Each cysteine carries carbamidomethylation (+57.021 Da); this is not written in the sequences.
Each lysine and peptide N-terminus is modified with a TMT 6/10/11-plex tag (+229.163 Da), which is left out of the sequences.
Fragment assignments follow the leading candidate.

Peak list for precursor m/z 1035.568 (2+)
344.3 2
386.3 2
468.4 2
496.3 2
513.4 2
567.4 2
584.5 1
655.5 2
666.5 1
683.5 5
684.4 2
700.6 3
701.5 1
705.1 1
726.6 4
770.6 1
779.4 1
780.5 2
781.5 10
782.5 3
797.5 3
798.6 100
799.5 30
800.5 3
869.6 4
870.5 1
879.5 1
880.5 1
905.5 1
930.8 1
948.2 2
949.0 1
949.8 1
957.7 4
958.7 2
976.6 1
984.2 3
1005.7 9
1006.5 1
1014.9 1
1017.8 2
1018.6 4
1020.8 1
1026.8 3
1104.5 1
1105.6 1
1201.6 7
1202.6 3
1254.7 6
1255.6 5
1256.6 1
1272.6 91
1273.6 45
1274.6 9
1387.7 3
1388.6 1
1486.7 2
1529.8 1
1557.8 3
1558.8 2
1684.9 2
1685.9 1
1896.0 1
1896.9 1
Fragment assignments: 513.4: y4; 905.5: y8; 1201.6: y12; 1272.6: y13; 1387.7: y14; 386.3: b1; 584.5: b3; 683.5: b4; 798.6: b5; 869.6: b6; 1557.8: b14; 1896.0: b17; 1254.7: y13-H2O; 468.4: b2-NH3; 567.4: b3-NH3; 666.5: b4-NH3; 781.5: b5-NH3; 655.5: a4; 1026.8: p-H2O^2+; 684.4: b4 iso1; 782.5: b5-NH3 iso1; 799.5: b5 iso1; 870.5: b6 iso1; 1202.6: y12 iso1; 1273.6: y13 iso1; 1388.6: y14 iso1; 1558.8: b14 iso1; 1896.9: b17 iso1
Candidate sequences:
1. RVVVDAPAGASSSMPLQR, 99%
Intensity explained: 80%; Backbone bonds with an ion: 8 of 17; Neutral mass: 2069.121 Da; Order not fixed by the main ion series: P7-A10, S11-M14, P15-Q17

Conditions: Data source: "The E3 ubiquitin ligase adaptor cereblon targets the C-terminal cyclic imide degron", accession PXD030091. Species listed for the study: Homo sapiens and Bos taurus. The study maps C-terminal cyclic imide post-translational modifications in proteins and tests whether the E3 ligase adaptor cereblon recognises them as degrons. Proteomes of tissues (red blood cells, bovine lens) and human cell lines were profiled by TMT-labelled quantitative proteomics to see how cereblon regulates these modifications globally. Experimental condition: material: eye lens; extract: tryptic peptides, high-pH reversed-phase fraction; fraction: 4. The sample was digested using trypsin. The mass spectrometer used was Orbitrap Fusion Lumos, with CID as the fragmentation method. Fragment masses are of low resolution, good to about 0.5 m/z.